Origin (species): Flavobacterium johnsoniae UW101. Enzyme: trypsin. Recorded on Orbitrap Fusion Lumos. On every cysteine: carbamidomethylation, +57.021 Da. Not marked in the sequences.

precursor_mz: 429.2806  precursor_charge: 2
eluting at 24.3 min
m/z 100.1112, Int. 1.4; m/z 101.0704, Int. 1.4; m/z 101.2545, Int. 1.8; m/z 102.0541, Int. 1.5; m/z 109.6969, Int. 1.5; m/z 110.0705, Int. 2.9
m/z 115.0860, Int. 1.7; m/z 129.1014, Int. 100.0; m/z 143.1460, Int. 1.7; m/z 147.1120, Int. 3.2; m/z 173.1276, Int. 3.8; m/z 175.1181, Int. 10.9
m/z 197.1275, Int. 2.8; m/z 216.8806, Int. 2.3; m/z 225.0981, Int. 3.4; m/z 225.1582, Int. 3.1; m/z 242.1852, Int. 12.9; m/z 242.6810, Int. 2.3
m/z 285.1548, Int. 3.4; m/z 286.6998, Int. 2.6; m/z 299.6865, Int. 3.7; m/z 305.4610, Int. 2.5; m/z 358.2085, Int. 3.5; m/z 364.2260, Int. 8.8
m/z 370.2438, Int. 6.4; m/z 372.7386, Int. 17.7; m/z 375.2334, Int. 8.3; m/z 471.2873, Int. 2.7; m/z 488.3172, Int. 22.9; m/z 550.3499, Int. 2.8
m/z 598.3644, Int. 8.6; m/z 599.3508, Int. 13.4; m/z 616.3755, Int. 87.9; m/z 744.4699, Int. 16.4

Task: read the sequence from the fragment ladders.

The neutral mass calculated from the precursor m/z 429.2806 and charge 2+ is 856.547 Da.

From a start of water plus a proton (19.018), the y ions read from the C-terminal end:
y1 175.1181: +156.1003 = R
y3 375.2334: +200.1153 = a mass that would fit L/I + S, or T + V
y4 488.3172: +113.0838 = L/I
y5 616.3755: +128.0583 = Q
y6 744.4699: +128.0944 = K
Step from the final y ion to the whole peptide (MH+): 113.08 = L/I

b ladder, starting at 1.007 for a proton, read from the N-terminus:
b2 242.1852: +241.1779 = a mass that would fit K + L/I
b3 370.2438: +128.0586 = Q

These steps get as far as LKQL<200.1153>R, leaving the gaps open. Mass does not tell L from I, so L stands for either.

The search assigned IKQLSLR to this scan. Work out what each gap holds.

200.1153: SL, 200.116 by calculation
Total: 856.549 Da calculated, 856.547 Da from the precursor.

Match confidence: 0.99
What each peak is: 101.0704 [imm. Q] | 175.1181 [y1] | 225.1582 [b2-NH3] | 242.1852 [b2] | 299.6865 [y5-H2O++] | 358.2085 [y3-NH3] | 364.2260 [y6-NH3++] | 370.2438 [b3] | 372.7386 [y6++] | 375.2334 [y3] | 471.2873 [y4-NH3] | 488.3172 [y4] | 598.3644 [y5-H2O] | 599.3508 [y5-NH3] | 616.3755 [y5] | 744.4699 [y6]